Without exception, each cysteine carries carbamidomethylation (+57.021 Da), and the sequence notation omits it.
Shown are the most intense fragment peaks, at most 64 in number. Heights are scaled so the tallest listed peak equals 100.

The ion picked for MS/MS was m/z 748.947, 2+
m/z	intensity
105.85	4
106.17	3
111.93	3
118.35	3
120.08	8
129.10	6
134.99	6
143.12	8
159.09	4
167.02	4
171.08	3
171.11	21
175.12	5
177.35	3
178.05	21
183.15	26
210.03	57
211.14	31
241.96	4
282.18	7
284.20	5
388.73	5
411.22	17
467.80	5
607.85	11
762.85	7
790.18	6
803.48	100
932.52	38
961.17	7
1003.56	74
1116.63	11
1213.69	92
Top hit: AVLPLAEPISAFLR
Chance of being right: 0.99
Chemical formula: C71H117N17O18
Calculated monoisotopic mass: 1495.8762 Da
Intensity explained: 73%
Source protein: Ribosephosphate pyrophosphokinase 3, mitochondrial, putative (ACA1_054480, L8H652)
Position in protein: 315-328
Neutral mass: 1495.879 Da
Termini: one end was not made by the enzyme
Order taken from the database: A1-V2, P8-L13
Annotated peaks:
120.08 → Imm-F
143.12 → a2
171.11 → b2
175.12 → y1
183.15 → internal LP-CO
211.14 → internal LP
282.18 → internal PLA
284.20 → b3
411.22 → internal PLAE
803.48 → y7
932.52 → y8
1003.56 → y9
1116.63 → y10
1213.69 → y11

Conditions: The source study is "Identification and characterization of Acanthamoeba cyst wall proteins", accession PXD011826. The sample was prepared from Acanthamoeba castellanii str. Neff. Cysts bead-beaten, cyst walls purified on Percoll gradient and membrane filtration, reduced, alkylated, trypsin or chymotrypsin digestion; C18 nanoUPLC, 2-40% ACN gradient 40 or 90 min, Q Exactive or Q Exactive HF, data-dependent. Recorded for this sample: strain: Neff; material: purified mature cyst walls. Proteolytic enzyme: trypsin.